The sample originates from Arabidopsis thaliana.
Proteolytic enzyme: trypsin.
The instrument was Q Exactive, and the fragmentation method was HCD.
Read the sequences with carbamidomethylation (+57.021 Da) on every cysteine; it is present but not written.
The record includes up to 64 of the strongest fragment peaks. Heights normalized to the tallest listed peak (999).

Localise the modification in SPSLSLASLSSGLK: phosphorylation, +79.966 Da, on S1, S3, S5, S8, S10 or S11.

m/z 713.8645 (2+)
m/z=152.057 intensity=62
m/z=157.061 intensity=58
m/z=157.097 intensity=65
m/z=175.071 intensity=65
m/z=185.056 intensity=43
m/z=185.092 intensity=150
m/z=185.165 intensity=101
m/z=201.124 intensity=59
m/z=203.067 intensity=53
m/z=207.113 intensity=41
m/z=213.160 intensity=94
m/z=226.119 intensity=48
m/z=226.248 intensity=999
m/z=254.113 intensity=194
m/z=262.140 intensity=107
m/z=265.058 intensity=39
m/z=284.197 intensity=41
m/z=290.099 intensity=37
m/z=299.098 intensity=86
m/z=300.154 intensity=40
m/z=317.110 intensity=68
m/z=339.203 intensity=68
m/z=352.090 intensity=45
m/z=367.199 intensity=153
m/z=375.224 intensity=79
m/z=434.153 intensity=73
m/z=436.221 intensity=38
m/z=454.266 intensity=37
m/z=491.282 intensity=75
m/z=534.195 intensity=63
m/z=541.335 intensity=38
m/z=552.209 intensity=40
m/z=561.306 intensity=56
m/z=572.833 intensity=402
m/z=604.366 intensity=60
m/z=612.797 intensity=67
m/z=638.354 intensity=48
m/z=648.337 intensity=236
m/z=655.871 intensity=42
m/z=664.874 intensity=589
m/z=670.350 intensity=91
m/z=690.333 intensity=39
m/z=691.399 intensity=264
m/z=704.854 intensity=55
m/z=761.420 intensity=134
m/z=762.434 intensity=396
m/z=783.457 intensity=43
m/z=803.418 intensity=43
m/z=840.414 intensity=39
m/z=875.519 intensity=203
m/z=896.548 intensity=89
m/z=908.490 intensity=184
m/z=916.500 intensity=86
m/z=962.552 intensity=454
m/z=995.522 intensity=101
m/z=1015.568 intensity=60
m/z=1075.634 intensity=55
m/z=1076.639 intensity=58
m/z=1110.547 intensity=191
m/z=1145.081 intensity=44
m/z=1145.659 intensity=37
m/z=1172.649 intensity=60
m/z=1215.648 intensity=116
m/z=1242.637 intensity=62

The site is S3, and the peptide is written SPS(ph)LSLASLSSGLK. There is a fit between b2 at 185.092, y13^2+ at 670.350 and y12 at 1242.637 and S3, and none between b2 at 185.092, y13^2+ at 670.350 and y12 at 1242.637 and S1. On the basis of b3 at 352.090, y10 at 962.552 and y11 at 1075.634, the site that fits is S3, not S5. The observation of y7 at 691.399, y8 at 762.434 and y10 at 962.552 is consistent with S3 and inconsistent with S8.

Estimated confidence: 99%
Fragment matches:
664.874,prec-H3PO4^2+
962.552,y10
572.833,y12-H3PO4^2+
762.434,y8
691.399,y7
875.519,y9
254.113,b3-H3PO4
367.199,b4-H3PO4
185.092,b2
670.350,y13^2+
491.282,y5
175.071,internal-SS
157.097,a2
534.195,b5-H2O
1242.637,y12
604.366,y6
201.124,internal-LS
157.061,internal-SS-H2O
1076.639,y11 M+1
704.854,prec-H2O^2+
1075.634,y11
638.354,b7-H3PO4
352.090,b3
552.209,b5
265.058,internal-PS(ph)
Likely interfering peptide: LVAEVLLDEVAEK, charge 2, m/z 714.40; its peaks: b2 213.160, b3 284.197, y6 690.333, y7 803.418, y8 916.500, y9 1015.568, y11 1215.648